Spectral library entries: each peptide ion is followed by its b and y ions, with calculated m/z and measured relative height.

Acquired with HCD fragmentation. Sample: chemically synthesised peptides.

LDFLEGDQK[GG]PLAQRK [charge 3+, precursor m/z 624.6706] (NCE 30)
147.113, 210 "y1"
229.118, 450 "b2"
303.214, 50 "y2"
356.727, 60 "y6(2+)"
376.187, 300 "b3"
431.272, 60 "y3"
502.310, 120 "y4"
541.825, 190 "y8(2+)"
599.339, 50 "y9(2+)"
627.849, 800 "y10(2+)"
692.371, 1000 "y11(2+)"
712.446, 840 "y6"
748.913, 790 "y12(2+)"
822.447, 700 "y13(2+)"
879.960, 610 "y14(2+)"
1082.643, 90 "y8"
1254.691, 60 "y10"

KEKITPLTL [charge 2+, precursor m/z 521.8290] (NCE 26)
132.102, 135 "y1"
233.150, 865 "y2"
386.240, 54 "b3"
405.758, 270 "b7(2+)"
443.286, 297 "y4"
456.282, 1000 "b8(2+)"
499.324, 135 "b4"
544.334, 135 "y5"
600.372, 297 "b5"
697.424, 54 "b6"
785.513, 54 "y7"
810.508, 838 "b7"
911.556, 189 "b8"
914.556, 135 "y8"

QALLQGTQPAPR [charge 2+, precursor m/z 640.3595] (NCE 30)
175.119, 40 "y1"
200.103, 280 "b2"
272.172, 180 "y2"
313.187, 490 "b3"
343.209, 40 "y3"
426.271, 100 "b4"
427.728, 30 "y8(2+)"
440.262, 510 "y4"
484.270, 30 "y9(2+)"
554.330, 30 "b5"
568.320, 120 "y5"
669.368, 130 "y6"
726.389, 1000 "y7"
840.457, 10 "b8"
854.448, 780 "y8"
967.532, 560 "y9"
1080.616, 340 "y10"
1151.653, 50 "y11"

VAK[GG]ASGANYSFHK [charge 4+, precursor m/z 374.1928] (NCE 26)
147.113, 250 "y1"
171.113, 410 "b2"
207.129, 210 "b3(2+)"
242.648, 20 "b4(2+)"
259.640, 60 "y4(2+)"
284.172, 270 "y2"
308.484, 10 "y8(3+)"
337.495, 30 "y9(3+)"
341.171, 240 "y5(2+)"
350.193, 20 "b7(2+)"
398.193, 320 "y6(2+)"
413.251, 120 "b3"
431.240, 310 "y3"
433.711, 170 "y7(2+)"
441.886, 210 "y11(3+)"
462.222, 480 "y8(2+)"
465.565, 250 "y12(3+)"
484.288, 20 "b4"
505.738, 630 "y9(2+)"
518.272, 1000 "y4"
532.262, 110 "b10(2+)"
541.257, 560 "y10(2+)"
605.796, 120 "b11(2+)"
628.341, 20 "b6"
662.326, 30 "y11(2+)"
681.336, 610 "y5"
699.378, 60 "b7"
795.378, 350 "y6"
813.421, 20 "b8"
866.416, 60 "y7"
923.437, 130 "y8"
1010.469, 60 "y9"
1081.506, 40 "y10"

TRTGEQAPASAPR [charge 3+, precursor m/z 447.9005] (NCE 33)
175.119, 150 "y1"
258.156, 50 "b2"
272.172, 50 "y2"
273.138, 80 "b5(2+)"
299.669, 430 "y6(2+)"
335.188, 10 "y7(2+)"
337.167, 60 "b6(2+)"
343.209, 40 "y3"
372.685, 50 "b7(2+)"
399.217, 40 "y8(2+)"
416.225, 40 "b4"
430.241, 390 "y4"
501.278, 400 "y5"
545.268, 290 "b5"
598.331, 1000 "y6"
669.368, 50 "y7"
673.326, 390 "b6"
744.363, 220 "b7"

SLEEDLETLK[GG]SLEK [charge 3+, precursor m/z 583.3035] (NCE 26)
147.113, 50 "y1"
201.123, 310 "b2"
276.155, 50 "y2"
330.166, 40 "b3"
359.708, 20 "y5(2+)"
389.239, 20 "y3"
416.250, 20 "y6(2+)"
459.209, 50 "b4"
466.774, 70 "y7(2+)"
476.271, 120 "y4"
531.295, 10 "y8(2+)"
574.235, 30 "b5"
587.838, 20 "y9(2+)"
645.351, 90 "y10(2+)"
687.320, 20 "b6"
709.872, 190 "y11(2+)"
718.409, 180 "y5"
736.878, 10 "b12(2+)"
774.394, 1000 "y12(2+)"
816.362, 20 "b7"
830.936, 40 "y13(2+)"
831.493, 80 "y6"
917.410, 10 "b8"
932.541, 160 "y7"
1061.584, 80 "y8"
1289.695, 20 "y10"

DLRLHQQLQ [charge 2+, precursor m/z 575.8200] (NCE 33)
147.076, 290 "y1"
260.160, 150 "y2"
318.185, 20 "b5(2+)"
382.214, 290 "b6(2+)"
385.219, 80 "b3"
388.219, 30 "y3"
446.243, 1000 "b7(2+)"
461.764, 20 "y7(2+)"
498.303, 40 "b4"
502.785, 220 "b8(2+)"
516.278, 20 "y4"
518.307, 60 "y8(2+)"
635.362, 250 "b5"
653.337, 20 "y5"
763.421, 160 "b6"
891.480, 90 "b7"
1004.564, 40 "b8"

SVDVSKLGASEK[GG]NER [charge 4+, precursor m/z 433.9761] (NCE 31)
175.119, 90 "y1"
187.108, 1000 "b2"
302.135, 60 "b3"
304.162, 50 "y2"
330.675, 40 "y4(2+)"
395.196, 10 "y5(2+)"
418.204, 230 "y3"
429.240, 40 "b9(2+)"
438.712, 50 "y6(2+)"
444.900, 10 "y11(3+)"
474.231, 50 "y7(2+)"
477.923, 10 "y12(3+)"
502.741, 30 "y8(2+)"
516.266, 50 "y13(3+)"
559.283, 70 "y9(2+)"
623.331, 100 "y10(2+)"
658.346, 110 "b12(2+)"
660.342, 130 "y4"
666.847, 470 "y11(2+)"
716.381, 30 "y12(2+)"
773.895, 30 "y13(2+)"
789.385, 60 "y5"
876.417, 70 "y6"
947.454, 40 "y7"
1004.476, 140 "y8"
1117.560, 100 "y9"

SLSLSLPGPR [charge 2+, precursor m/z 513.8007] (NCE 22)
201.123, 550 "b2"
288.155, 170 "b3"
329.193, 20 "y3"
401.239, 50 "b4"
413.743, 110 "y8(2+)"
426.246, 550 "y4"
488.271, 50 "b5"
539.330, 150 "y5"
601.356, 50 "b6"
626.362, 530 "y6"
739.446, 190 "y7"
826.478, 1000 "y8"

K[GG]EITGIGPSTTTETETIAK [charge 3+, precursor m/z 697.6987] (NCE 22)
147.113, 90 "y1"
218.150, 160 "y2"
331.234, 60 "y3"
372.188, 120 "b2"
407.227, 60 "b7(2+)"
432.282, 90 "y4"
446.735, 70 "y8(2+)"
455.753, 110 "b8(2+)"
485.272, 180 "b3"
497.259, 70 "y9(2+)"
499.269, 110 "b9(2+)"
547.782, 60 "y10(2+)"
549.793, 60 "b10(2+)"
561.324, 100 "y5"
586.320, 140 "b4"
600.317, 90 "b11(2+)"
639.825, 800 "y12(2+)"
643.341, 240 "b5"
650.841, 240 "b12(2+)"
662.372, 380 "y6"
668.336, 830 "y13(2+)"
715.362, 50 "b13(2+)"
724.878, 30 "y14(2+)"
753.388, 90 "y15(2+)"
756.425, 980 "b6"
765.886, 50 "b14(2+)"
791.415, 550 "y7"
803.912, 70 "y16(2+)"
813.446, 910 "b7"
860.454, 30 "y17(2+)"
880.931, 60 "b16(2+)"
892.462, 1000 "y8"
993.510, 650 "y9"
997.531, 150 "b9"
1094.558, 300 "y10"
1098.579, 100 "b10"
1181.590, 170 "y11"
1199.627, 30 "b11"
1278.642, 90 "y12"
1335.664, 40 "y13"

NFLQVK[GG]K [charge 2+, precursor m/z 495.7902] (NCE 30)
147.113, 100 "y1"
262.119, 460 "b2"
365.235, 40 "y5(2+)"
375.203, 250 "b3"
389.251, 360 "y2"
438.769, 70 "y6(2+)"
488.319, 380 "y3"
503.261, 30 "b4"
616.378, 460 "y4"
729.462, 1000 "y5"
876.530, 180 "y6"

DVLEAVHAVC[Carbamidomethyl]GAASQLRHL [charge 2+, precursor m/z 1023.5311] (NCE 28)
457.229, 200 "b4"
528.266, 600 "b5"
627.335, 400 "b6"
710.367, 1000 "y13(2+)"
759.902, 200 "y14(2+)"
764.394, 600 "b7"
795.420, 400 "y15(2+)"
835.431, 600 "b8"
859.941, 200 "y16(2+)"
889.454, 200 "b17(2+)"
916.483, 400 "y17(2+)"
934.499, 400 "b9"
952.532, 400 "y9"
957.984, 600 "b18(2+)"
966.018, 400 "y18(2+)"
1112.563, 600 "y10"
1211.631, 600 "y11"
1282.668, 600 "y12"
1419.727, 400 "y13"